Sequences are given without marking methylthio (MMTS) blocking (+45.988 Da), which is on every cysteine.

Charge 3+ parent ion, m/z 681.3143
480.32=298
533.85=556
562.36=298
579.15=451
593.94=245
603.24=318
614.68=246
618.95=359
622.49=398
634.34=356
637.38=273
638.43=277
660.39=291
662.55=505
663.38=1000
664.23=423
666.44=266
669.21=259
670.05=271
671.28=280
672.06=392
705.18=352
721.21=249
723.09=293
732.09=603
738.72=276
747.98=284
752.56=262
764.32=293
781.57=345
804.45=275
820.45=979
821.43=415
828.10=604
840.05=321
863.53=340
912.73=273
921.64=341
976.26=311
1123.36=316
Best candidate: MPCMTIASNAGVDASMVVAK
Probability: 0.90
PTMs: only the fixed ones
Monoisotopic mass: 2040.9175 Da
Precursor error: +1.8 ppm
Matched intensity: 31%
Bonds covered: 8 of 19
From protein: Heat shock protein 60 (BEMITA_LOCUS8461, A0A7S5HG04)
Species: Bemisia tabaci
Measured neutral mass: 2040.921 Da
Fragment ions:
533.85 b10 2+
562.36 b11 2+
634.34 y6
660.39 y14 2+ or b13-H2O 2+
669.21 b13 2+
723.09 b6
820.45 y8
821.43 y8 isotope
863.53 b17 2+
912.73 b18 2+
976.26 y10
1123.36 b11

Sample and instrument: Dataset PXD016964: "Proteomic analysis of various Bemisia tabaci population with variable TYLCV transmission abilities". Taxon: Bemisia tabaci. Conditions of this sample: material: whole adult insects; medium: cotton seedlings. Peptides were generated by digestion with trypsin. MS/MS acquired on LTQ Orbitrap Velos. Expect fragment mass errors of up to 0.5 m/z.